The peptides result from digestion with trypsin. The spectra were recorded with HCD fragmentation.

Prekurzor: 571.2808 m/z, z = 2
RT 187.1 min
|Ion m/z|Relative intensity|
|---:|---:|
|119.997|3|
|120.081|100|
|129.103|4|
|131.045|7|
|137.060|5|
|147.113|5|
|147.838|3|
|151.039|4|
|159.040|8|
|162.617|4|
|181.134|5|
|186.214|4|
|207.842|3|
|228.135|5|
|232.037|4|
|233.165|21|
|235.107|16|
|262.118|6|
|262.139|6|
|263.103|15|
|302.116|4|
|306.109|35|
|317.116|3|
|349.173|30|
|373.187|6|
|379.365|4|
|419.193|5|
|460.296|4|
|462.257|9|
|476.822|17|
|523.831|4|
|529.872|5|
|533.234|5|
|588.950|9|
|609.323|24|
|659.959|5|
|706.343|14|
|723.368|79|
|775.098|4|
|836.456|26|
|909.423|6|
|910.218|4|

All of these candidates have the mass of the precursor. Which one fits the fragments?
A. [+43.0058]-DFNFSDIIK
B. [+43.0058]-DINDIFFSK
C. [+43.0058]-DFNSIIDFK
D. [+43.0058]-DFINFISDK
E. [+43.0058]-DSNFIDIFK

D, peptide [+43.0058]-DFINFISDK. Matched b and y ion counts: 4 for A, 2 for B, 4 for C, 11 for D and 2 for E.

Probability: 99%
Matched peaks: imm F (120.081), y1-H2O (129.103), a1 (131.045), y1 (147.113), b1 (159.040), int(IN) (228.135), int(NF) (262.118), y2 (262.139), b2 (306.109), y3 (349.173), b3 (419.193), y4 (462.257), b4 (533.234), y5 (609.323), y6-NH3 (706.343), y6 (723.368), y7 (836.456)